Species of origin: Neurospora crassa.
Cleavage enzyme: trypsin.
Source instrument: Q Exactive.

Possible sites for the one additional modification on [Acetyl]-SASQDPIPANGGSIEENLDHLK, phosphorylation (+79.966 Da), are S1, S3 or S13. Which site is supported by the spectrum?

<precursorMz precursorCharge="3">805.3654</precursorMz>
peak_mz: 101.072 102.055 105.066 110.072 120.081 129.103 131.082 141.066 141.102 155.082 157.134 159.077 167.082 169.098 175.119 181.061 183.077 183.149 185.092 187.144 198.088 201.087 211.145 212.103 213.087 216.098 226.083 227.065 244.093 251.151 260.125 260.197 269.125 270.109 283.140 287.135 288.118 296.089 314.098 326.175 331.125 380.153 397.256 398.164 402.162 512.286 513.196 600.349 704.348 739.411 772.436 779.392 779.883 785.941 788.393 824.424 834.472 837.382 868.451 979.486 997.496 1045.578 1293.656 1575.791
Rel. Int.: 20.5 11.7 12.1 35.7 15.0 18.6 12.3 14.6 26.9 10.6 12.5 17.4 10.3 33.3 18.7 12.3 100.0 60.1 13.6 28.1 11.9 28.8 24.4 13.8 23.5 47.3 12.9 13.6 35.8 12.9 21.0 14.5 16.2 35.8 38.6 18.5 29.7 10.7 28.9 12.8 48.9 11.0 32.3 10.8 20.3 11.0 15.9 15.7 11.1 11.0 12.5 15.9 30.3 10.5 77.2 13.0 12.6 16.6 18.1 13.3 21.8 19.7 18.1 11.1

S13 bears the modification, and the peptide is [Acetyl]-SASQDPIPANGGS[Phospho]IEENLDHLK. S13 fits b3 at 288.118 and y15²⁺ at 837.382; the alternative, S3, fails to. Ion evidence (b2 at 201.087, b3 at 288.118 and y15²⁺ at 837.382) fits S13, not S1.

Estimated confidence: confident
Assignments:
- b2-H2O, 183.08
- y15-H3PO4²⁺, 788.39
- internal-SQD, 331.13
- internal-PAN, 283.14
- b3-H2O, 270.11
- imm H, 110.07
- y3, 397.26
- b3, 288.12
- b2, 201.09
- y8, 997.50
- a3, 260.13
- imm Q, 101.07
- internal-ASQD, 402.16
- y1-H2O, 129.10
- internal-ASQ, 287.14
- y7, 868.45
- y15²⁺, 837.38
- internal-ASQ-H2O, 269.13
- b5-H2O, 513.20
- y2, 260.20
- y8-H2O, 979.49
- a1, 102.06
- y15-H3PO4, 1575.79
- y13-H3PO4²⁺, 704.35
- y4, 512.29
- y6, 739.41
- b4-H2O, 398.16